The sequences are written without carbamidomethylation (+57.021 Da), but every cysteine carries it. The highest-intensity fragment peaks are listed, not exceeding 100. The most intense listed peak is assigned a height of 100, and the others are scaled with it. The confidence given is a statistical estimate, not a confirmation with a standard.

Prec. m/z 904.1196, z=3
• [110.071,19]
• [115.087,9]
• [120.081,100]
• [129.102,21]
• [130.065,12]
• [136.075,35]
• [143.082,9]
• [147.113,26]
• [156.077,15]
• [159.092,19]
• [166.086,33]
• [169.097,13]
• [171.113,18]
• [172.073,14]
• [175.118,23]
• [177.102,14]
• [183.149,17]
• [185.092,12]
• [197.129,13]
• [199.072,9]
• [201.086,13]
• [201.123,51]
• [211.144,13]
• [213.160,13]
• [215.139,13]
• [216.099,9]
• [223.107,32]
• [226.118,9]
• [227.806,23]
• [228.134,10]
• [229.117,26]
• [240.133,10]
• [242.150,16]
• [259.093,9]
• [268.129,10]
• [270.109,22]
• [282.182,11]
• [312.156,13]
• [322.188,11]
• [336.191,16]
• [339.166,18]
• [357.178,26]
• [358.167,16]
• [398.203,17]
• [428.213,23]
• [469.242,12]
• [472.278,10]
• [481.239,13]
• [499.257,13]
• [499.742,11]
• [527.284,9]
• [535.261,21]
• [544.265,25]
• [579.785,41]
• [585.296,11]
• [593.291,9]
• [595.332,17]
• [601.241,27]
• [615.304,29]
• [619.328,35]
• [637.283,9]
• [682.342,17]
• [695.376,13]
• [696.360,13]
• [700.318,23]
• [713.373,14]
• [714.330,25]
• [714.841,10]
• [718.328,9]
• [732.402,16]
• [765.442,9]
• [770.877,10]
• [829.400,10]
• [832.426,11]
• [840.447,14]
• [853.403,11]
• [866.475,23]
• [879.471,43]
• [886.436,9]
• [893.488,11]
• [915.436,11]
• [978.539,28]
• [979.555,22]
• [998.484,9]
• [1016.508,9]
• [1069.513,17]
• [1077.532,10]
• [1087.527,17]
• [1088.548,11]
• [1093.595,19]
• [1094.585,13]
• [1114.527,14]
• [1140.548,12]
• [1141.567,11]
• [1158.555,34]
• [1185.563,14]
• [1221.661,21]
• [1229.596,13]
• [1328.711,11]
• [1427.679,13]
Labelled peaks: y1 +F 166.086; y2 +G 223.107; y3 +I 336.191; b5 398.203; b6 +T 499.257; b8 +TL 713.373; b10 +SD 915.436; b12 +TA 1087.527; b13 +A 1158.555; b14 +A 1229.596; b6-H2O 481.239; b8-H2O 695.376; b11-H2O 998.484; b12-H2O 1069.513; b13-H2O 1140.548; b16-H2O 1427.679; a3 228.134; GPA internal 226.118; PAA internal 240.133; immonium F 120.081
Call: TGPAATTLSDTAAAESLVDSSEVTVIGF (high)
PTMs: none
Elemental formula: C116H188N28O46
Theoretical neutral mass: 2709.3233 Da
Precursor mass error: +5.1 ppm
Matched intensity: 23%
Cleavages seen: 10 of 27
Protein: Protein disulfide-isomerase (P4hb, P09103)
Precursor neutral mass: 2709.337 Da
Cleavage: one end was not made by the enzyme

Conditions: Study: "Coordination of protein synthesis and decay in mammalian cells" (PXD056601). Sample origin: Mus musculus. Digested with trypsin. Fragmentation: HCD; instrument: Orbitrap Exploris 480.